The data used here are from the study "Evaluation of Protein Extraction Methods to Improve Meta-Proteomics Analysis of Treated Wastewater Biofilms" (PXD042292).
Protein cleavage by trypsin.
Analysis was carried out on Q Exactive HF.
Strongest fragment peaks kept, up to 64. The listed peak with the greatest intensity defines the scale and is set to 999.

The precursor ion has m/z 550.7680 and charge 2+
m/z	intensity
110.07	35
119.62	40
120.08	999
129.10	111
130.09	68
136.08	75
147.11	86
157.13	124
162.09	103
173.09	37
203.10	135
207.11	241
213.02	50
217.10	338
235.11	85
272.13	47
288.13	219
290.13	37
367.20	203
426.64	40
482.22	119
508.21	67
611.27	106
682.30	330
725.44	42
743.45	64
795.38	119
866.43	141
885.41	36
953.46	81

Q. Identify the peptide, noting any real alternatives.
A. FSAIAEDGYK, confident

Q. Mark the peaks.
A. 147.11 -> y1 +K | 367.20 -> y3 +GY | 482.22 -> y4 +D | 611.27 -> y5 +E | 682.30 -> y6 +A | 795.38 -> y7 +I | 866.43 -> y8 +A | 953.46 -> y9 +S | 235.11 -> b2 +FS | 129.10 -> y1-H2O | 130.09 -> y1-NH3 | 217.10 -> b2-H2O | 288.13 -> b3-H2O | 207.11 -> a2 | 120.08 -> immonium F | 136.08 -> immonium Y

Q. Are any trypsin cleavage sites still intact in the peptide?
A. None were missed.

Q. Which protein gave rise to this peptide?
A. Cold shock protein CspA (cspC, O33592, Staphylococcus aureus), residues 30 to 39.